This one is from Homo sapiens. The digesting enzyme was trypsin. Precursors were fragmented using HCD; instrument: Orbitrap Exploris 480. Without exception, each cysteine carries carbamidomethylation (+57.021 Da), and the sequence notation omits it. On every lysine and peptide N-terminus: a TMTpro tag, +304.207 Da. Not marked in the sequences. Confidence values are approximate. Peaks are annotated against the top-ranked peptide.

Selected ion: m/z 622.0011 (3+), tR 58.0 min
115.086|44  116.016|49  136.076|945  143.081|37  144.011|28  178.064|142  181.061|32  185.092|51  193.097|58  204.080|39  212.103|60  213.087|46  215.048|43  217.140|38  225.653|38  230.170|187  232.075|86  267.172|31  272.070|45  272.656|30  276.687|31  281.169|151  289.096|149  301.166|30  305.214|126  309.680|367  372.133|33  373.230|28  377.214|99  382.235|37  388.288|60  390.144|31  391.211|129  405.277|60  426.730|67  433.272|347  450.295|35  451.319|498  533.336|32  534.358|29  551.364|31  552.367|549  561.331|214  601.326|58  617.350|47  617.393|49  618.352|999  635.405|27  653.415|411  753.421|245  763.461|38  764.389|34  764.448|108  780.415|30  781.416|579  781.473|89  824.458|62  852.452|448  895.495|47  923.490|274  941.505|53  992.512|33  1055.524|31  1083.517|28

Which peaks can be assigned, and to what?
451.319: y1 +K; 552.367: y2 +T; 276.687: y2++; 653.415: y3 +T; 781.473: y4 +Q; 941.505: y5 +C; 433.272: b1 +Q; 561.331: b2 +Q; 618.352: b3 +G; 781.416: b4 +Y; 852.452: b5 +A; 923.490: b6 +A; 1083.517: b7 +C; 534.358: y2-H2O; 635.405: y3-H2O; 763.461: y4-H2O; 764.448: y4-NH3; 382.235: y4-H2O++; 601.326: b3-NH3; 764.389: b4-NH3; 405.277: a1; 533.336: a2; 753.421: a4; 824.458: a5; 895.495: a6; 1055.524: a7; 115.086: internal AA-CO; 143.081: internal AA; 204.080: internal AC-CO; 232.075: internal AC; 289.096: internal CQ; 372.133: internal CQT-H2O; 390.144: internal CQT; 136.076: immonium Y; 305.214: intact tag

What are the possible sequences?
QQGYAACQTTK
How sure: 0.99

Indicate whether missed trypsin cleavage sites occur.
No.